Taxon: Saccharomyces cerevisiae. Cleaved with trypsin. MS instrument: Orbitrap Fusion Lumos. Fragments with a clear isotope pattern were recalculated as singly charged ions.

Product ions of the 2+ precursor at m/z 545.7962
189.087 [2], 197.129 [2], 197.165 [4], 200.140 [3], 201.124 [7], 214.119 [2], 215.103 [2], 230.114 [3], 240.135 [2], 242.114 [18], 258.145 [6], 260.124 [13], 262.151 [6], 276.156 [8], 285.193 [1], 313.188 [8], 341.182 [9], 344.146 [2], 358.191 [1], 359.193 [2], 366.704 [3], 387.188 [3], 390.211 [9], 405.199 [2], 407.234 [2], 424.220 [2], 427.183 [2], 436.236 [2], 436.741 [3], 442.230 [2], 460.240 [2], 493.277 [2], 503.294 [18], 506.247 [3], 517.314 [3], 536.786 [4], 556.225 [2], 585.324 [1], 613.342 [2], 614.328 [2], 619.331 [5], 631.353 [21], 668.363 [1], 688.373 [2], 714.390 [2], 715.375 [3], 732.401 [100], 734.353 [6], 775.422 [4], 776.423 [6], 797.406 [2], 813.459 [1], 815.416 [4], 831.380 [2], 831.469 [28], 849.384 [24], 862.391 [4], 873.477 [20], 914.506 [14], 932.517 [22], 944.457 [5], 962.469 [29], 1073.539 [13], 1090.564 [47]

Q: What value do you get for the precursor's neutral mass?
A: (m/z − 1.00728) × 2 = 1089.578 Da.

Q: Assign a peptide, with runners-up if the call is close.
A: SATVTQLQSR
Reliability: 99%

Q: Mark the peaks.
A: 201.124 [TV internal] | 230.114 [TQ internal] | 242.114 [b3-H2O] | 260.124 [b3] | 262.151 [y2] | 341.182 [b4-H2O] | 358.191 [y6-NH3++] | 359.193 [b4] | 366.704 [y6++] | 390.211 [y3] | 407.234 [y7-H2O++] | 442.230 [b5-H2O] | 460.240 [b5] | 493.277 [y9-H2O++] | 503.294 [y4] | 536.786 [prec-H2O++] | 613.342 [y5-H2O] | 614.328 [y5-NH3] | 631.353 [y5] | 714.390 [y6-H2O] | 715.375 [y6-NH3] | 732.401 [y6] | 813.459 [y7-H2O] | 831.469 [y7] | 914.506 [y8-H2O] | 932.517 [y8]

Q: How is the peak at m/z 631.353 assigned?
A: That peak, m/z 631.353, is y5: the last 5 residues (QLQSR), charge 1+.

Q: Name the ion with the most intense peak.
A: The ion y6 accounts for m/z 732.401: the last 6 residues (TQLQSR), charge 1+.

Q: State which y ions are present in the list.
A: y2, y3, y4, y5, y6, y7 and y8.